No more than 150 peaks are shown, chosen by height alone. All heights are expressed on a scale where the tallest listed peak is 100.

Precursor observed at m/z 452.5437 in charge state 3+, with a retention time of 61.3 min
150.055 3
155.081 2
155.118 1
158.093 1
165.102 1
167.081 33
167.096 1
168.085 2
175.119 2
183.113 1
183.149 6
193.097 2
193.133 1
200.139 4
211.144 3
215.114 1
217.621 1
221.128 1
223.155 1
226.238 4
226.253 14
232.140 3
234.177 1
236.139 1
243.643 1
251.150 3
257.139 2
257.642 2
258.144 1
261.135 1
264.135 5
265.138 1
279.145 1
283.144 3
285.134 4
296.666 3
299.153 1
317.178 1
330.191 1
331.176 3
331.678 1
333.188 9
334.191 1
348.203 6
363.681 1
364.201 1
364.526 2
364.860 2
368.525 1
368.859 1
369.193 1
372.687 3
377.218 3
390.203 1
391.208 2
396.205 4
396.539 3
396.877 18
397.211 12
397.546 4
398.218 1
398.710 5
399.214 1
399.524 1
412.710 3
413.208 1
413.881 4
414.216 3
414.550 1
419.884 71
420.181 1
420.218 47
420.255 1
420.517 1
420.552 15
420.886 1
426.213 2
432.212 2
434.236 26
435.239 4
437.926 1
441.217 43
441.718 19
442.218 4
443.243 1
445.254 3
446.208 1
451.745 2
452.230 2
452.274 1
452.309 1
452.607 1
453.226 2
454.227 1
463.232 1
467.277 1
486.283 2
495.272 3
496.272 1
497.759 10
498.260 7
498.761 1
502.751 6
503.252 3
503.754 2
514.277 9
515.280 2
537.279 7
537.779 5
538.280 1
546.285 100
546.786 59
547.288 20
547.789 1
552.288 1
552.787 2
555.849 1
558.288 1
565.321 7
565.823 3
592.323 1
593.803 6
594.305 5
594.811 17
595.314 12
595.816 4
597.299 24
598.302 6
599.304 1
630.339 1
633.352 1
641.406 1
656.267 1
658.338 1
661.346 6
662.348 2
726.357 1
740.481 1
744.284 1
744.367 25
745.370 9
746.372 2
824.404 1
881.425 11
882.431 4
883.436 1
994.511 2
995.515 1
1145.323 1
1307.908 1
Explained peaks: 175.12 y1, 232.14 y2, 333.19 y3, 167.10 y3^2, 434.24 y4, 217.62 y4^2, 597.30 y5, 299.15 y5^2, 744.37 y6, 372.69 y6^2, 881.43 y7, 441.22 y7^2, 994.51 y8, 497.76 y8^2, 546.29 y9^2, 364.53 y9^3, 594.81 y10^2, 396.88 y10^3, 158.09 y1-NH3, 215.11 y2-NH3, 726.36 y6-H2O, 363.68 y6-H2O^2, 432.21 y7-H2O^2, 537.28 y9-H2O^2, 167.08 b2-H3PO4, 264.14 b3-H3PO4, 377.22 b4-H3PO4, 514.28 b5-H3PO4, 257.64 b5-H3PO4^2, 661.35 b6-H3PO4, 331.18 b6-H3PO4^2, 824.40 b7-H3PO4, 412.71 b7-H3PO4^2, 463.23 b8-H3PO4^2, 419.88 precursor-H3PO4^3, 183.15 internal PL-CO, 211.14 internal PL, 223.16 internal LH-CO, 251.15 internal LH, 257.14 internal HF-CO, 285.13 internal HF, 348.20 internal PLH, 398.22 internal LHF, 445.25 internal PPLH, 495.27 internal PLHF, 592.32 internal PPLHF, 658.34 internal PLHFY, 168.09 b2-H3PO4+i, 258.14 b5-H3PO4^2+i, 265.14 b3-H3PO4+i, 331.68 b6-H3PO4^2+i, 334.19 y3+i, 364.86 y9^3+i, 397.21 y10^3+i, 397.55 y10^3+2i, 413.21 b7-H3PO4^2+i, 420.22 precursor-H3PO4^3+i, 420.55 precursor-H3PO4^3+2i, 420.89 precursor-H3PO4^3+3i, 435.24 y4+i, 441.72 y7^2+i, 442.22 y7^2+2i, 496.27 internal PLHF+i, 498.26 y8^2+i, 498.76 y8^2+2i, 515.28 b5-H3PO4+i, 537.78 y9-H2O^2+i, 538.28 y9-H2O^2+2i, 546.79 y9^2+i, 547.29 y9^2+2i, 547.79 y9^2+3i, 595.31 y10^2+i, 595.82 y10^2+2i, 598.30 y5+i, 599.30 y5+2i, 662.35 b6-H3PO4+i, 745.37 y6+i, 746.37 y6+2i, 882.43 y7+i, 883.44 y7+2i, 995.52 y8+i
Plausible peptides:
  S[Phospho]PPLHFYTTGR, probability 99%
Modifications: phosphorylation on S1; Share of listed intensity explained: 84%; Backbone bonds with an ion: 10 of 10; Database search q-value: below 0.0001; Stretches of unproven order: none

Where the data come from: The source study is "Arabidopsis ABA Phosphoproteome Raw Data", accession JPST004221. The sample analysed here came from Arabidopsis thaliana. Proteolysis was carried out with trypsin. The instrument in this experiment was Q Exactive; ions were fragmented by HCD.